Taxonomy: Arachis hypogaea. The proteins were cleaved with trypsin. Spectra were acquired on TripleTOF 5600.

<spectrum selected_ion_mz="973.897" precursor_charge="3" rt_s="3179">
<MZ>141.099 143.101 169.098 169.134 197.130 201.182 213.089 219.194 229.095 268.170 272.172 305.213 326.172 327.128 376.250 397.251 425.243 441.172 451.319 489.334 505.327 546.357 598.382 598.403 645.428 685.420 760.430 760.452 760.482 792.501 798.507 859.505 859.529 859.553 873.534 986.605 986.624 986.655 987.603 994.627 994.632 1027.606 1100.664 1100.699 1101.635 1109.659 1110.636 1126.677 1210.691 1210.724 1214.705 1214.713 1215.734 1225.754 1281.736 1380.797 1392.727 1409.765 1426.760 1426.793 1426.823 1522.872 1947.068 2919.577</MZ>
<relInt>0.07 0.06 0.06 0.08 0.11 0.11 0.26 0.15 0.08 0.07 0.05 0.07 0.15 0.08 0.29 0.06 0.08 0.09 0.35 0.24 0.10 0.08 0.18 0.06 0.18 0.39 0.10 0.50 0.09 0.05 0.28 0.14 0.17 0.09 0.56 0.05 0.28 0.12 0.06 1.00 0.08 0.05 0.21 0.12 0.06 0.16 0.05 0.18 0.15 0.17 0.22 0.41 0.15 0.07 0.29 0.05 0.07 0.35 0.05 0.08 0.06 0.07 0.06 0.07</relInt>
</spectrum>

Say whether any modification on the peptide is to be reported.
Yes, the peptide carries an iTRAQ 8-plex tag on the N-terminus and an iTRAQ 8-plex tag on K22.

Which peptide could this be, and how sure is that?
(itraq8)-AIGVDLLNNPDLVATDPVISFK(itraq8) (prob. 0.99)

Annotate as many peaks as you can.
169.134  PV-28 internal
197.130  PV internal
213.089  PD internal
229.095  NN internal
305.213  tag ion
326.172  PDL internal
327.128  NPD internal
376.250  b(1)
425.243  PDLV internal
441.172  NNPD internal
451.319  y(1)
489.334  b(2)
546.357  b(3)
598.382  y(2)
645.428  b(4)
685.420  y(3)
760.452  b(5)
798.507  y(4)
873.534  b(6)
986.624  b(7)
994.627  y(6)
1100.664  b(8)
1109.659  y(7)
1210.691  y(8)
1214.705  b(9)
1281.736  y(9)
1380.797  y(10)
1409.765  b(11)-17
1426.793  b(11)

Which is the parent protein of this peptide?
chitinase (Ahy_A01g003887, A0A445EUL2), residues 213 to 234; it is shared, with other genes numbering 1.